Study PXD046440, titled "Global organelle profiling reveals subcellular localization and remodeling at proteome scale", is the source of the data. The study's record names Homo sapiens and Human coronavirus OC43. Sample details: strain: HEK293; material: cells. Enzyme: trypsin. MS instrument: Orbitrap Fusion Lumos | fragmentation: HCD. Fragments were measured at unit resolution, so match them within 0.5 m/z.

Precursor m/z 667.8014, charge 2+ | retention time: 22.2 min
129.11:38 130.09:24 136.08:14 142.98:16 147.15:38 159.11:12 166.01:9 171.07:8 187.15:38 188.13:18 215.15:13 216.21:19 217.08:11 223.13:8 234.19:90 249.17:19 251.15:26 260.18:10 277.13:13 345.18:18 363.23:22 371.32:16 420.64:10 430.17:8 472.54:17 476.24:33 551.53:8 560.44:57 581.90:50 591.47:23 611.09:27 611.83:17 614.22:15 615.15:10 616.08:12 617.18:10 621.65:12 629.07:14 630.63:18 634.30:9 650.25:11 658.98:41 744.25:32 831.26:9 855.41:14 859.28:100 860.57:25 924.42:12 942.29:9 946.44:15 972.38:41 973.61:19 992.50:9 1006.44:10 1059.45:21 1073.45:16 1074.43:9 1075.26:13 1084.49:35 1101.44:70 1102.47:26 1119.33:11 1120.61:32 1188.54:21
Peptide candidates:
1. [+57.0215]-DRNWDDIESK | 0.55
2. D[+57.0215]RNWDDIESK | 0.30
3. anything else | 0.15
Localization is not certain.
Identified fragments, taking the likeliest candidate:
859.28 → b6
234.19 → y2
1101.44 → b8
581.90 → y9(2+)
972.38 → b7
658.98 → prec-18(2+)
129.11 → y1-18
147.15 → y1
476.24 → y4
744.25 → b5
1102.47 → b8 isotope
363.23 → y3
1188.54 → b9
1073.45 → a8
159.11 → Imm-W
1006.44 → y8